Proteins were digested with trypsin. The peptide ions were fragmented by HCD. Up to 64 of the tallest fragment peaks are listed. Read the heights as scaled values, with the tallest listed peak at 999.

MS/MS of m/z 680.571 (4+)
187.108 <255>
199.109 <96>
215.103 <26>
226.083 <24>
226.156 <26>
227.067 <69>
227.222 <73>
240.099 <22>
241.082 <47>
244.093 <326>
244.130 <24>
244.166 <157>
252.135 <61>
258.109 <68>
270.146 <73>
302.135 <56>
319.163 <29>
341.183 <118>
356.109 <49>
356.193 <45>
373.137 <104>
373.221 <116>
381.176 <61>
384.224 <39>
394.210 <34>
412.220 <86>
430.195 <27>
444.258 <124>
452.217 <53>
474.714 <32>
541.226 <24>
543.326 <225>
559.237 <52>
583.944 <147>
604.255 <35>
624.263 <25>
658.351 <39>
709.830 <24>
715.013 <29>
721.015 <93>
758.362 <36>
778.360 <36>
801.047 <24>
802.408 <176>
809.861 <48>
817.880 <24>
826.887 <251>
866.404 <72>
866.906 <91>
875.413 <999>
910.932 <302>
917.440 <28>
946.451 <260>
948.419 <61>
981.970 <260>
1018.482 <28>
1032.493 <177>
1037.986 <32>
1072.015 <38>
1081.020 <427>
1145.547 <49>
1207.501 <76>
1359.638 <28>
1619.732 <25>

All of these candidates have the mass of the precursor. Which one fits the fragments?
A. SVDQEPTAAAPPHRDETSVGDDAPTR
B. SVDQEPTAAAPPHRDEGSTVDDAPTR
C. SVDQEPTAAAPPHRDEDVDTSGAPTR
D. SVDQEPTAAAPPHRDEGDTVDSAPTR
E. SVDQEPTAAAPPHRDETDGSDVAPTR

Option E. The b and y ions that match come to 20 for A, 19 for B, 19 for C, 19 for D and 23 for E.

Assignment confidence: confident, 99%
Explained peaks: 373.22 is y3; 444.26 is y4; 543.33 is y5; 658.35 is y6; 802.41 is y8; 917.44 is y9; 1018.48 is y10; 709.83 is y13 2+; 778.36 is y14 2+; 826.89 is y15 2+; 875.41 is y16 2+; 583.94 is y16 3+; 910.93 is y17 2+; 946.45 is y18 2+; 981.97 is y19 2+; 1032.49 is y20 2+; 1081.02 is y21 2+; 721.02 is y21 3+; 1145.55 is y22 2+; 187.11 is b2; 302.14 is b3; 430.20 is b4; 559.24 is b5; 356.19 is y3-NH3; 817.88 is y15-H2O 2+; 866.40 is y16-H2O 2+; 866.91 is y16-NH3 2+; 1072.02 is y21-H2O 2+; 541.23 is b5-H2O; 199.11 is internal-PT; 215.10 is internal-VD; 240.10 is internal-QE-H2O; 244.09 is internal-DQ; 244.13 is internal-TAA; 252.14 is internal-PTA-H2O; 258.11 is internal-QE; 270.15 is internal-PTA; 341.18 is internal-PTAA; 373.14 is internal-DQE; 412.22 is internal-PTAAA